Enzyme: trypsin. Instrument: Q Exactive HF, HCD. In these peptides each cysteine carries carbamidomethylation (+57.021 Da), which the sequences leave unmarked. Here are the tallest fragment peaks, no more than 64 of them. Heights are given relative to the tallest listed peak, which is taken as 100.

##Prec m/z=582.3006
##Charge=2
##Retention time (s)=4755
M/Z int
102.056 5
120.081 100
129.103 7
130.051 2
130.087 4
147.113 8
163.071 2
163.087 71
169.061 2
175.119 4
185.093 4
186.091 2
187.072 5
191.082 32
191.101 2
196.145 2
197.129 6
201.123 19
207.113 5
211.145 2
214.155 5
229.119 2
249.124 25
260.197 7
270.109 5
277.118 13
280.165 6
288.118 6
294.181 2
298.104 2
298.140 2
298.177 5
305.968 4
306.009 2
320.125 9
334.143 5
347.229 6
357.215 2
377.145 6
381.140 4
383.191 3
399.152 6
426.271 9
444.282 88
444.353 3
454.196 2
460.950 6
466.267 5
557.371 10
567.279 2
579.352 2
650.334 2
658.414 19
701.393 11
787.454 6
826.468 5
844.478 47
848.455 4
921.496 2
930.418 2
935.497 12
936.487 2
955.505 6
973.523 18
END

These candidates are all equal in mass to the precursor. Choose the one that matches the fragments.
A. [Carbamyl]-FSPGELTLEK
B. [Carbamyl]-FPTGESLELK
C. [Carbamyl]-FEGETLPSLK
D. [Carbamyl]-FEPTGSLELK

C - [Carbamyl]-FEGETLPSLK. The matched b and y ions number 3 for A, 4 for B, 12 for C and 6 for D.

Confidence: 85%
Annotated peaks:
147.113 → y1
260.197 → y2
347.229 → y3
444.282 → y4
557.371 → y5
658.414 → y6
787.454 → y7
844.478 → y8
973.523 → y9
191.082 → b1
320.125 → b2
377.145 → b3
129.103 → y1-H2O
130.087 → y1-NH3
426.271 → y4-H2O
826.468 → y8-H2O
955.505 → y9-H2O
163.087 → a1
169.061 → EG-H2O internal
185.093 → PS internal
187.072 → EG internal
201.123 → SL internal
211.145 → LP internal
270.109 → GET-H2O internal
280.165 → LPS-H2O internal
288.118 → GET internal
298.177 → LPS internal
102.056 → imm. E
120.081 → imm. F